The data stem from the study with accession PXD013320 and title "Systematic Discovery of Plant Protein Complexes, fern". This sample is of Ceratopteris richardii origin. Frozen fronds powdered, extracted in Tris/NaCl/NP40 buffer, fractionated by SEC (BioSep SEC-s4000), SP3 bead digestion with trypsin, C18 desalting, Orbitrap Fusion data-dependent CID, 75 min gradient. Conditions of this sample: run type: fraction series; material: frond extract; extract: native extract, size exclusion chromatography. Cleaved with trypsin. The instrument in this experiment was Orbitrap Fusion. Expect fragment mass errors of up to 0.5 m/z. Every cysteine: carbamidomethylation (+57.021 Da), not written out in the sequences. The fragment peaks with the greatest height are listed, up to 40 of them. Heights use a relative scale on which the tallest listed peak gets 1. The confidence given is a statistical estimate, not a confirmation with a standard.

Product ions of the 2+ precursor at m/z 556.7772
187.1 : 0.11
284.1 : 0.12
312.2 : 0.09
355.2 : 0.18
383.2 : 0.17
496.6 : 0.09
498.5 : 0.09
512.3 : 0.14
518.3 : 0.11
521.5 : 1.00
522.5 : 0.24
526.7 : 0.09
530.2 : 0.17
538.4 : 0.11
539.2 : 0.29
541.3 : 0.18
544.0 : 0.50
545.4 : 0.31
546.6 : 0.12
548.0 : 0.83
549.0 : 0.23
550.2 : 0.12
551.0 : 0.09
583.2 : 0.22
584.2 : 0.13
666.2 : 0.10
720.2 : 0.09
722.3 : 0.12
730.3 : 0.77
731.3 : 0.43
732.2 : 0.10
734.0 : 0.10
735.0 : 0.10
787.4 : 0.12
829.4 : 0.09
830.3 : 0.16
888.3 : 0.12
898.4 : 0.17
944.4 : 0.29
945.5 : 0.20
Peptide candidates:
#1 APDVFYCLK [80%]
#2 APDVFYCIK [20%]
Measured neutral mass: 1111.540 Da
Assignments (best match):
ion	m/z
b3	284.1
a4	355.2
b4	383.2
b5-H2O or y8-H2O++	512.3
y8++	521.5
b5	530.2
parent-H2O++	548.0
y4	583.2
y5	730.3
y5 isotope	731.3
y6	829.4
y7	944.4
y7 isotope	945.5